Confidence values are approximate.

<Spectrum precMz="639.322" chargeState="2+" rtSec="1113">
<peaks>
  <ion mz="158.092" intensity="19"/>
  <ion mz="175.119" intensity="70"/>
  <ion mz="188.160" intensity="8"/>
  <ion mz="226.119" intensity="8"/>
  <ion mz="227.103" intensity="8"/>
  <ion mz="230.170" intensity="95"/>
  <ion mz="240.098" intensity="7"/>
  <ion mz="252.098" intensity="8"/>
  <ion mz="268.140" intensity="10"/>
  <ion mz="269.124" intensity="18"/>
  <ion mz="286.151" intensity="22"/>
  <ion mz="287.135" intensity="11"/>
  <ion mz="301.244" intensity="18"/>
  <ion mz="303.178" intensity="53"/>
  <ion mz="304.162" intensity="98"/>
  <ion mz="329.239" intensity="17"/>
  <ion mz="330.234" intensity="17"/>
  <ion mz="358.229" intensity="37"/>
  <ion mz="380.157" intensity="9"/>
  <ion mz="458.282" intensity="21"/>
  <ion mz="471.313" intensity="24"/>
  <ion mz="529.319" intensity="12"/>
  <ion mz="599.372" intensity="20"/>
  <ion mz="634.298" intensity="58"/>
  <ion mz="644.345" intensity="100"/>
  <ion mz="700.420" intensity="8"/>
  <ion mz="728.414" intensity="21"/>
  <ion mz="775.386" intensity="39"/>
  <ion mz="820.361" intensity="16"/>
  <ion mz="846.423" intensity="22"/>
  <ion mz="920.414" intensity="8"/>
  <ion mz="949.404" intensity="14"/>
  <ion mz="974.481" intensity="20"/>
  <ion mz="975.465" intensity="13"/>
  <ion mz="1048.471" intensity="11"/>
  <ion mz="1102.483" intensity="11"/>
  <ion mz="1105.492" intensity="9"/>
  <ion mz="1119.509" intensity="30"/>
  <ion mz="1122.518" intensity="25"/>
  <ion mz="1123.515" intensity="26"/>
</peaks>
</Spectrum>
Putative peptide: (tmt)-VEADMAEQR
Chance of being right: 99%
Monoisotopic mass: 1276.6284 Da; Intensity explained: 57%; Bond coverage: 8 of 8; From protein: Small ribosomal subunit protein uS5m (Mrps5, D3ZYT2); Protein positions: 170-178; Order not shown by the fragments: none
Ion assignments: 175.119 [y1 +R] | 303.178 [y2 +Q] | 634.298 [y5 +MAE] | 820.361 [y7 +AD] | 949.404 [y8 +E] | 329.239 [b1 +(tmt)-V] | 458.282 [b2 +E] | 529.319 [b3 +A] | 644.345 [b4 +D] | 775.386 [b5 +M] | 846.423 [b6 +A] | 975.465 [b7 +E] | 158.092 [y1-NH3] | 286.151 [y2-NH3] | 301.244 [a1] | 230.170 [intact tag]

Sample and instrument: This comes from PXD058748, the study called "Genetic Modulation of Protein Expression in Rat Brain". Sampled organism(s): Rattus norvegicus. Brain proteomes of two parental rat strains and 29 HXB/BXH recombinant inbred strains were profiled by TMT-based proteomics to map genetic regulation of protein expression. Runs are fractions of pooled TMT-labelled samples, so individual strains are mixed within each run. Enzymatic digestion was performed using trypsin. Mass spectrometer Orbitrap Fusion, fragmentation HCD.